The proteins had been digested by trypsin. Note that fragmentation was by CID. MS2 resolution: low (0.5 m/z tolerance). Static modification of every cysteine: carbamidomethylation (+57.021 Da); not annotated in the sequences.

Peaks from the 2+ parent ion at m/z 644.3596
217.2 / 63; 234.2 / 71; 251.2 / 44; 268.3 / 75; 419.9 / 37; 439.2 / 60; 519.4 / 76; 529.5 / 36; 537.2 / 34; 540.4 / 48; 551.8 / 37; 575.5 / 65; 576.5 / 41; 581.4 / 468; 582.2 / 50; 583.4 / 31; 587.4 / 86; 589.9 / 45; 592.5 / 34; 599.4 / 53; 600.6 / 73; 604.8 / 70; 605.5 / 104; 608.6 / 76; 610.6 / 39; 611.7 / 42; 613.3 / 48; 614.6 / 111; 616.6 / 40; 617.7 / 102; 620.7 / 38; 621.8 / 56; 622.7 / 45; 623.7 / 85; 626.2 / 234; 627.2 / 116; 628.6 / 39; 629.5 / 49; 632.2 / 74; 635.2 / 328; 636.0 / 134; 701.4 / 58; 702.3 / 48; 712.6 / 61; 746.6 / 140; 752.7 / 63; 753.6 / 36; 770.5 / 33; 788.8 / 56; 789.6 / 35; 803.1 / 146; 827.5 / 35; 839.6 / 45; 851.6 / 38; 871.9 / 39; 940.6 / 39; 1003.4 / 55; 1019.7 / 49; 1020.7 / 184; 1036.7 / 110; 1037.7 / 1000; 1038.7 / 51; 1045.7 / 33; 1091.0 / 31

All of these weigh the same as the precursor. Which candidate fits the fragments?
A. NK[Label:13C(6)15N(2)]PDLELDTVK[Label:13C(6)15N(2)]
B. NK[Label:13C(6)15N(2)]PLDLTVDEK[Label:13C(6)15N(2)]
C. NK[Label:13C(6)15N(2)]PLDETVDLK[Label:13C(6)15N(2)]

Answer: C

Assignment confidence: 99%
Annotation: 1037.7 y9; 635.2 precursor-H2O++; 1020.7 b9; 587.4 y10++; 268.3 y2; 234.2 b2-NH3; 712.6 y6; 1038.7 y9 iso1; 1019.7 y9-H2O; 940.6 y8; 827.5 y7